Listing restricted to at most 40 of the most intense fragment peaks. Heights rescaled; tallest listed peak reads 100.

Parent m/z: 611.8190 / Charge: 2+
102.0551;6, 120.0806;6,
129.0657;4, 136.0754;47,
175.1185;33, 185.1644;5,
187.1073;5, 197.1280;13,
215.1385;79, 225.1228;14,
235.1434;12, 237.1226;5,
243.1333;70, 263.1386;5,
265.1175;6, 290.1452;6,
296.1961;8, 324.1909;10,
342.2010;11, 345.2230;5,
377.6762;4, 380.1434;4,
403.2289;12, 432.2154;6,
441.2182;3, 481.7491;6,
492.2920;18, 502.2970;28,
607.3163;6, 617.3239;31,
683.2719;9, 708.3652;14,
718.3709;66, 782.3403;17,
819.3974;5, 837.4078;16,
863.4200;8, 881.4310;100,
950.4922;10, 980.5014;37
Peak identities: {"175.1185": "y1 +R", "290.1452": "y2 +D", "403.2289": "y3 +L", "502.2970": "y4 +V", "617.3239": "y5 +D", "718.3709": "y6 +T", "881.4310": "y7 +Y", "441.2182": "y7^2", "980.5014": "y8 +V", "243.1333": "b2 +EL", "342.2010": "b3 +V", "863.4200": "y7-H2O", "432.2154": "y7-H2O^2", "481.7491": "y8-H2O^2", "225.1228": "b2-H2O", "324.1909": "b3-H2O", "102.0551": "a1", "215.1385": "a2", "235.1434": "int VY-CO", "237.1226": "int YT-CO", "263.1386": "int VY", "265.1175": "int YT", "380.1434": "int YTD", "136.0754": "Imm-Y"}
Peptide matches:
- ELVYTDVLDR, 99%
PTMs: none | Matched intensity: 81% | Cleavages seen: 8 of 9 | Source protein: Marginal zone B- and B1-cell-specific protein (MZB1, Q8WU39) | Protein positions: 84-93 | Measured neutral mass: 1221.623 Da | Order taken from the database: E1-L2

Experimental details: In terms of species, the sample is from Homo sapiens. Recorded for this sample: material: colorectal tissue, microdissected cells (FFPE); clinical group: normal mucosa. Which fragmentation method? HCD.